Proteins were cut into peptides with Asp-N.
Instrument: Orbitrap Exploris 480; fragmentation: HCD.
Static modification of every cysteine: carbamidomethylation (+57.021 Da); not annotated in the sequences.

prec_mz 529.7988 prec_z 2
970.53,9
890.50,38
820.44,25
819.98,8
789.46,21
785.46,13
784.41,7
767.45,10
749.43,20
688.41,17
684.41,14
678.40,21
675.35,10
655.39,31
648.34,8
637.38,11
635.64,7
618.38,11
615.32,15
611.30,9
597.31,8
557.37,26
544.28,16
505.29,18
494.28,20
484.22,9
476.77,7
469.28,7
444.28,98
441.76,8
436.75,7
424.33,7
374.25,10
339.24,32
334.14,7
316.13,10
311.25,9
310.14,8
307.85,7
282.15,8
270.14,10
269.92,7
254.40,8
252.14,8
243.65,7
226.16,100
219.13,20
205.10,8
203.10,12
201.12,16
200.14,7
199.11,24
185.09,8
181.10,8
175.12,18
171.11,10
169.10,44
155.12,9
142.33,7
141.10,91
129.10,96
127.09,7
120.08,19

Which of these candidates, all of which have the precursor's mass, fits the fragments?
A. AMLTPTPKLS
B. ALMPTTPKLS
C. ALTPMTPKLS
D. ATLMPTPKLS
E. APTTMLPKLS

E, APTTMLPKLS.

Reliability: very strong, 99%
Assignments: 219.13 [y2], 444.28 [y4], 557.37 [y5], 688.41 [y6], 789.46 [y7], 890.50 [y8], 494.28 [y9 2+], 169.10 [b2], 270.14 [b3], 615.32 [b6], 201.12 [y2-H2O], 436.75 [y8-H2O 2+], 970.53 [y9-NH3], 252.14 [b3-H2O], 484.22 [b5-H2O], 597.31 [b6-H2O], 141.10 [a2], 316.13 [internal TTM-H2O], 334.14 [internal TTM], 339.24 [internal LPK], 544.28 [internal PTTML]